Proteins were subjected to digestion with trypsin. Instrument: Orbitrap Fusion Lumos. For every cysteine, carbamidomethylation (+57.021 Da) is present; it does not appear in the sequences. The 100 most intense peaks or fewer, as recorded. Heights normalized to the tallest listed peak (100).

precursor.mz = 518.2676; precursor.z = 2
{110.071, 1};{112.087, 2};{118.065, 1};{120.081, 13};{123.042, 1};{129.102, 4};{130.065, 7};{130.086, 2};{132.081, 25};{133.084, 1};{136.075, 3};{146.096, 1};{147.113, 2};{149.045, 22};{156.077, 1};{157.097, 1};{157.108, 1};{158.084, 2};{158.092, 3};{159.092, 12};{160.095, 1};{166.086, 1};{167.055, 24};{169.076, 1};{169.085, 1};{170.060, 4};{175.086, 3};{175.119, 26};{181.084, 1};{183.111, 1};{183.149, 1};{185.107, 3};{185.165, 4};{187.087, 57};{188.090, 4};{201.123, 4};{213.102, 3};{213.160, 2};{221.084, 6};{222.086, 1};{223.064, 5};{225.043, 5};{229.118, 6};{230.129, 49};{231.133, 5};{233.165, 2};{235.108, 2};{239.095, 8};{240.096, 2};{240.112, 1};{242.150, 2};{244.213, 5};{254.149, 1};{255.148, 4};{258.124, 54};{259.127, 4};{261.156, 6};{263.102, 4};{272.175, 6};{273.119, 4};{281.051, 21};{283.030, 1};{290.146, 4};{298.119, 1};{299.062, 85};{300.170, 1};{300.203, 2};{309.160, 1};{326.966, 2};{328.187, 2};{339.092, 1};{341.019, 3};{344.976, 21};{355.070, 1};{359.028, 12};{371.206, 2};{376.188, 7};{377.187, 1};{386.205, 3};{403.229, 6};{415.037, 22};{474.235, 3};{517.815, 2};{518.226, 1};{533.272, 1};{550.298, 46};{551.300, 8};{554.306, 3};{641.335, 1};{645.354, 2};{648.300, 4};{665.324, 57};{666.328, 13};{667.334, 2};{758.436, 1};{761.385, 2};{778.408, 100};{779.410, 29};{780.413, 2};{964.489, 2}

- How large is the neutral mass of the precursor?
  Neutral mass = 2 × (m/z − 1.00728) = 1034.521 Da.

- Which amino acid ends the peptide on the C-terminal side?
  It is arginine (R).

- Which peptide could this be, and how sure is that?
  AWLDFLDR [almost certain, 99%]

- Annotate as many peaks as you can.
  175.119 -> y1, 290.146 -> y2, 403.229 -> y3, 550.298 -> y4, 665.324 -> y5, 778.408 -> y6, 964.489 -> y7, 258.124 -> b2, 371.206 -> b3, 157.108 -> y1-18, 158.092 -> y1-17, 273.119 -> y2-17, 386.205 -> y3-17, 533.272 -> y4-17, 648.300 -> y5-17, 761.385 -> y6-17, 474.235 -> y7-17^2, 240.112 -> b2-18, 230.129 -> a2, 201.123 -> internal LD-28, 229.118 -> internal LD, 235.108 -> internal DF-28, 263.102 -> internal DF, 272.175 -> internal WL-28, 300.170 -> internal WL, 376.188 -> internal LDF, 112.087 -> imm(R-17), 120.081 -> imm(F), 159.092 -> imm(W), 160.095 -> imm(W)+i, 231.133 -> a2+i, 259.127 -> b2+i, 551.300 -> y4+i, 666.328 -> y5+i, 667.334 -> y5+2i, 779.410 -> y6+i, 780.413 -> y6+2i

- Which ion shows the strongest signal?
  m/z 778.408 is due to y6, that is, the last 6 residues (LDFLDR), charge 1+.

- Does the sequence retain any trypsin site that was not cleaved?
  Missed cleavages: none.